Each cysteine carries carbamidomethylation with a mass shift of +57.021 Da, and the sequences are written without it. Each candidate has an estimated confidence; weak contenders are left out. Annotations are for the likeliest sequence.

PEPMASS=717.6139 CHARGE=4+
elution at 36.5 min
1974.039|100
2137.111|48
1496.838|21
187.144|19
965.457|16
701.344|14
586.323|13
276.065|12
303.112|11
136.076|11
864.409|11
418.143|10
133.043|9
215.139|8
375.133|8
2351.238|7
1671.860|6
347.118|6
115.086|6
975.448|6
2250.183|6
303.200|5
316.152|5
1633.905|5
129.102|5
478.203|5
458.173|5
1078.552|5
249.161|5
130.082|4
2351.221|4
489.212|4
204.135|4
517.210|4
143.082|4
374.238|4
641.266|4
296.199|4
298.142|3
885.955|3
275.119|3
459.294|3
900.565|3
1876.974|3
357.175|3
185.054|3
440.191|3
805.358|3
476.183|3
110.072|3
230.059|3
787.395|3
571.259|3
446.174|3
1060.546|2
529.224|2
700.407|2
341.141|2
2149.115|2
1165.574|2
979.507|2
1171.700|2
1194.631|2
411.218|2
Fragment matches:
204.14: y(2)+ +GK
303.20: y(3)+ +V
459.29: y(5)+ +GV
900.57: y(9)+
1171.70: y(11)+ +RD
700.41: y(13)++ +ID
1496.84: y(14)+ +P
1633.91: y(15)+ +H
1876.97: y(17)+ +NE
1974.04: y(18)+ +P
2137.11: y(19)+ +Y
2250.18: y(20)+ +I
2351.24: y(21)+ +T
143.08: b(2)+ +AA
303.11: b(3)+ +C
418.14: b(4)+ +D
517.21: b(5)+ +V
129.10: y(1)-H2O+
1060.55: y(19)-NH3++
975.45: b(17)-H2O++
115.09: a(2)+
275.12: a(3)+
489.21: a(5)+
187.14: internal TI-CO
215.14: internal TI
276.07: internal CD
298.14: internal DVT-H2O
316.15: internal DVT
375.13: internal CDV
446.17: internal ACDV
476.18: internal CDVT
478.20: internal PNEH
110.07: imm H
133.04: imm C(cam)
136.08: imm Y
ID: AACDVTIYPNEHPIDRDSLLQGVVGK 99%
Share of listed intensity explained: 72%
Cleavages seen: 16 of 25
Protein's organism: Ornithodoros moubata
Order taken from the database: N10-E11, I14-D15, R16-D17, S18-Q21, G22-V23, G25-K26

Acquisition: The sample derives from Ornithodoros moubata. Recorded for this sample: material: saliva; time: adult. Enzymatic digestion was performed using trypsin. Spectra were acquired on TripleTOF 6600.